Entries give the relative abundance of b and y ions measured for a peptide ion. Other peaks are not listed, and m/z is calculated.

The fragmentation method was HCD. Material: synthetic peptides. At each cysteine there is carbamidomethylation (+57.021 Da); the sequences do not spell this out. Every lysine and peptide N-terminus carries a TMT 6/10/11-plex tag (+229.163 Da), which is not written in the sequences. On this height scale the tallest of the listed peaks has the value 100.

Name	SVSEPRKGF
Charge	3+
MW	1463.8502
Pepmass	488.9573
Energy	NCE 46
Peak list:
166.086/10 <y1>
223.108/3 <y2>
317.202/85 <b1>
368.737/3 <y4^2+>
416.271/82 <b2>
417.263/92 <y5^2+>
443.253/4 <b6^2+>
503.303/100 <b3>
574.835/3 <y8^2+>
580.366/45 <y3>
632.345/64 <b4>
729.398/5 <b5>
833.519/3 <y5>
885.499/7 <b6>
1049.594/2 <y7>

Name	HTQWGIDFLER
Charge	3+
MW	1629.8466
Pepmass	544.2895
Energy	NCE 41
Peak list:
175.119/74 <y1>
184.118/26 <b1^2+>
234.642/11 <b2^2+>
298.671/16 <b3^2+>
304.162/15 <y2>
367.229/95 <b1>
391.711/3 <b4^2+>
417.246/22 <y3>
420.222/43 <b5^2+>
468.277/50 <b2>
564.314/100 <y4>
596.335/55 <b3>
679.341/68 <y5>
782.415/4 <b4>
792.425/16 <y6>
839.436/12 <b5>
849.446/53 <y7>
1035.526/17 <y8>

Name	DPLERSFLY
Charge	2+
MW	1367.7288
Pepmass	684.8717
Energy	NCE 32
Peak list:
345.197/9 <b1>
420.742/1 <b5^2+>
537.793/1 <b7^2+>
555.334/1 <b3>
594.335/2 <b8^2+>
684.377/2 <b4>
685.367/100 <y5>
1024.546/14 <y8>

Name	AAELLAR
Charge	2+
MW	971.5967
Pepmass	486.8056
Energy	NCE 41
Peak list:
175.119/100 <y1>
246.156/6 <y2>
301.207/15 <b1>
359.240/3 <y3>
372.244/14 <b2>
472.324/20 <y4>
501.287/98 <b3>
601.367/4 <y5>
614.371/85 <b4>
672.404/12 <y6>
727.455/25 <b5>

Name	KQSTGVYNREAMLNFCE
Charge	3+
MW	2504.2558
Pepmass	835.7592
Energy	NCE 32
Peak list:
148.060/7 <y1>
294.218/9 <b1^2+>
308.091/71 <y2>
358.247/6 <b2^2+>
401.763/9 <b3^2+>
452.287/13 <b4^2+>
455.159/14 <y3>
480.798/14 <b5^2+>
530.332/14 <b6^2+>
569.202/2 <y4>
587.428/7 <b1>
611.863/7 <b7^2+>
668.885/6 <b8^2+>
715.487/2 <b2>
746.935/4 <b9^2+>
811.457/13 <b10^2+>
846.975/23 <b11^2+>
912.496/37 <b12^2+>
969.038/31 <b13^2+>
1026.059/100 <b14^2+>
1059.656/3 <b6>
1099.593/27 <b15^2+>
1283.551/2 <y10>
1446.614/2 <y11>

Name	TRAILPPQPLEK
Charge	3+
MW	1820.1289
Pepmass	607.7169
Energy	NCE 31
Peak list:
336.224/2 <b4^2+>
358.231/30 <y4^2+>
376.276/12 <y1>
392.766/12 <b5^2+>
441.292/40 <b6^2+>
470.787/2 <y6^2+>
487.319/2 <b2>
489.819/20 <b7^2+>
505.318/22 <y2>
519.313/30 <y7^2+>
553.848/100 <b8^2+>
602.374/25 <b9^2+>
618.402/13 <y3>
658.916/7 <b10^2+>
671.440/3 <b4>
715.455/92 <y4>
723.438/5 <b11^2+>
784.524/22 <b5>
843.514/5 <y5>
940.567/13 <y6>
1037.619/5 <y7>
1106.688/22 <b8>

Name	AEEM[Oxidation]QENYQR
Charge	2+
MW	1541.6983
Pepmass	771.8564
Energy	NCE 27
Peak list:
175.119/82 <y1>
301.207/45 <b1>
303.178/18 <y2>
430.250/82 <b2>
466.241/27 <y3>
559.292/64 <b3>
580.284/100 <y4>
706.328/27 <b4>
963.429/64 <b6>
984.420/36 <y7>
1077.472/27 <b7>
1113.463/27 <y8>

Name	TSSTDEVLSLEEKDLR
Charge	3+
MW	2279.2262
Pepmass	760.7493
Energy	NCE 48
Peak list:
175.119/75 <y1>
288.203/100 <y2>
331.218/28 <b1>
403.230/3 <y3>
418.250/20 <b2>
505.282/17 <b3>
606.330/11 <b4>
721.357/93 <b5>
760.488/2 <y4>
850.399/36 <b6>
949.468/7 <b7>
1062.552/3 <b8>
1218.689/1 <y8>

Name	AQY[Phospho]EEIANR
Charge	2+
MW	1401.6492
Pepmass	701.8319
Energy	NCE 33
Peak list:
175.119/100 <y1>
289.162/37 <y2>
301.207/65 <b1>
360.199/63 <y3>
429.266/27 <b2>
473.283/59 <y4>
551.732/1 <y8^2+>
602.326/24 <y5>
672.296/14 <b3>
731.368/6 <y6>
801.338/23 <b4>
930.381/57 <b5>
974.398/7 <y7>
1043.465/29 <b6>
1102.456/5 <y8>
1114.502/17 <b7>
1228.545/18 <b8>